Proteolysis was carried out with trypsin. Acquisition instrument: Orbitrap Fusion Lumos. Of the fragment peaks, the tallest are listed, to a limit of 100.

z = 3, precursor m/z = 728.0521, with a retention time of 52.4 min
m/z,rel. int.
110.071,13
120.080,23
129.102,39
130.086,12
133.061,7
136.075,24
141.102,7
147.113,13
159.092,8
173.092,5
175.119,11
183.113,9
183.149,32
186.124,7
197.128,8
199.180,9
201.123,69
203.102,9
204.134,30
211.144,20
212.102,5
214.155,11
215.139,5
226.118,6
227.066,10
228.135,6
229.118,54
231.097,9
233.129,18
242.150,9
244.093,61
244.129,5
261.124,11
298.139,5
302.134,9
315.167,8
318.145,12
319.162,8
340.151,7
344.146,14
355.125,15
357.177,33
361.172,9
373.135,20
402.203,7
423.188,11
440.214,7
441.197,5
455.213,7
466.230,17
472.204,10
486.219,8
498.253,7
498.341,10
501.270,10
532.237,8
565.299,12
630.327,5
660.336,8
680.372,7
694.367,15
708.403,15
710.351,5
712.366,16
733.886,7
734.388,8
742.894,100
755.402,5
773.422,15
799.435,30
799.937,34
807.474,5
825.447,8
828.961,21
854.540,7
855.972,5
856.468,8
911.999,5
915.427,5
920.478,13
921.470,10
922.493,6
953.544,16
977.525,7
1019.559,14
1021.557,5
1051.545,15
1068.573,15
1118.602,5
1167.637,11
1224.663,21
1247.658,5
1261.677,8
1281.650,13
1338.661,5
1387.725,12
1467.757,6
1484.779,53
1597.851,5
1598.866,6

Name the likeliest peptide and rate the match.
VEDQILPYGVDKLFVFDGK [very strong, 99%]

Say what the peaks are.
120.080 immonium F
129.102 y1-H2O
130.086 y1-NH3
136.075 immonium Y
147.113 y1
183.149 int LP-CO
186.124 y2-H2O
201.123 a2
204.134 y2
211.144 int LP
214.155 int QI-CO
229.118 b2
233.129 int PY-CO
242.150 int QI
244.093 int DQ
244.129 int DK
261.124 int PY
302.134 y3-NH3
318.145 int PYG
319.162 y3
344.146 b3
355.125 int EDQ-H2O
357.177 int DQI
373.135 int EDQ
466.230 y4
472.204 b4
486.219 int EDQI
532.237 int PYGVD
565.299 y5
660.336 int PYGVDK
694.367 y12^2
712.366 y6
733.886 y13-H2O^2
734.388 y13-H2O^2 13C
742.894 y13^2
799.435 y14^2
799.937 y14^2 13C
825.447 y7
855.972 y15^2
856.468 y15^2 13C
953.544 y8
977.525 y17^2
1051.545 y9-NH3
1068.573 y9
1167.637 y10
1224.663 y11
1387.725 y12
1467.757 y13-NH3
1484.779 y13
1597.851 y14
1598.866 y14 13C

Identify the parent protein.
Electron transfer flavoprotein subunit alpha (CTM58_05060, A0A2M8TUD1), residues 50 to 68; number of other genes with the same peptide: 5.

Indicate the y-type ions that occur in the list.
y1, y2, y3, y4, y5, y6, y7, y8, y9, y10, y11, y12, y13, y14, y15 and y17.